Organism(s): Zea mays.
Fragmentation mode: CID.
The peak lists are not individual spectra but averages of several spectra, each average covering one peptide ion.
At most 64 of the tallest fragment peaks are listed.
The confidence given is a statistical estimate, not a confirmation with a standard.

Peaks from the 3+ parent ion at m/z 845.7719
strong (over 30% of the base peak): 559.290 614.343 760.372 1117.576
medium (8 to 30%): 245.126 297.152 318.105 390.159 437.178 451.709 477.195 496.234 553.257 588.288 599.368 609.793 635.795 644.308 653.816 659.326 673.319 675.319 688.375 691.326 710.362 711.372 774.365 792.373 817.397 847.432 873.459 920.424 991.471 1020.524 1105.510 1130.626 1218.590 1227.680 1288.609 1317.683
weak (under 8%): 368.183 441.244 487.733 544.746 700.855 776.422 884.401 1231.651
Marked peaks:
int PF	245.126
b3	390.159
b4	477.195
y11^2+	559.290
y6	588.288
y7	659.326
b6-H2O	673.319
b6	691.326
y8	760.372
b7-H2O	774.365
b7	792.373
y9	873.459
b8	920.424
b9	991.471
y10	1020.524
b10	1105.510
y11	1117.576
b11	1218.590
b12-NH3	1288.609
y13	1317.683
Assignment: M[+15.9949]ELSTLTQANISLPFITATADGPK
How sure: near certain, 99%
Other possibilities: none
Formula: C111H183N27O38S; Bond coverage: 14 of 23